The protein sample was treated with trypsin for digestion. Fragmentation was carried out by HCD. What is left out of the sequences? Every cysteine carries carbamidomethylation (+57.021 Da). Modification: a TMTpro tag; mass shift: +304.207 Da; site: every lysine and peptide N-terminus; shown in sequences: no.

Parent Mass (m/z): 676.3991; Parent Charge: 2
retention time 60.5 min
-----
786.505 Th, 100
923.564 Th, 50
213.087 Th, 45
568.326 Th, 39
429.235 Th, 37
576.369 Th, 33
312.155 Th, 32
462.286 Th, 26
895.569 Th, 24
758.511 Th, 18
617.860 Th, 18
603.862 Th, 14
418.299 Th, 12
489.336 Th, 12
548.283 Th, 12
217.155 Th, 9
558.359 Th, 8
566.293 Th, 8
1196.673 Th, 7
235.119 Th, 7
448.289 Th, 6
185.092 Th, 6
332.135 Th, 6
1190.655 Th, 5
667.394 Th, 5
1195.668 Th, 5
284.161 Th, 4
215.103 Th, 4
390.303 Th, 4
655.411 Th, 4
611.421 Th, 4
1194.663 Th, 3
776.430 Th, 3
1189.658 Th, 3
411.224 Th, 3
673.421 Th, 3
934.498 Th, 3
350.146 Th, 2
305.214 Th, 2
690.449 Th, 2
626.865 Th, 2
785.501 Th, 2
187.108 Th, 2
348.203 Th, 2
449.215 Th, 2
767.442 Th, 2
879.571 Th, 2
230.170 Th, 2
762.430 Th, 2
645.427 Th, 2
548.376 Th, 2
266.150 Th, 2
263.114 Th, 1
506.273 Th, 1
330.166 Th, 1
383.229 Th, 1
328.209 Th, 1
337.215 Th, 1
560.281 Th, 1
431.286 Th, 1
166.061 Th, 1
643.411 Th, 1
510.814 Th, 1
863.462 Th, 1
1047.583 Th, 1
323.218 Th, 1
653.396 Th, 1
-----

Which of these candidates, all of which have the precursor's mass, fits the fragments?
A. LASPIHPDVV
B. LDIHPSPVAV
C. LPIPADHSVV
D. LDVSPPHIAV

A
b and y ions matched in the spectrum: 16 for A, 3 for B, 5 for C and 3 for D.

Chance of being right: 0.99
Fragment annotation: y2 217.155 | y4 429.235 | y5 566.293 | y7 776.430 | y8 863.462 | y9 934.498 | b1 418.299 | b2 489.336 | b3 576.369 | b4 673.421 | b5 786.505 | b6 923.564 | b6++ 462.286 | b7++ 510.814 | b8++ 568.326 | b9++ 617.860 | y4-H2O 411.224 | y5-H2O 548.283 | b3-H2O 558.359 | b4-H2O 655.411 | a1 390.303 | a3 548.376 | a4 645.427 | a5 758.511 | a6 895.569 | precursor-H2O++ 667.394 | int(SP) 185.092 | int(DV-CO) 187.108 | int(PD) 213.087 | int(DV) 215.103 | int(HP) 235.119 | int(PDV) 312.155 | int(PIH) 348.203 | int(HPD) 350.146 | int(HPDV) 449.215 | int(PIHPD) 560.281 | intact tag 305.214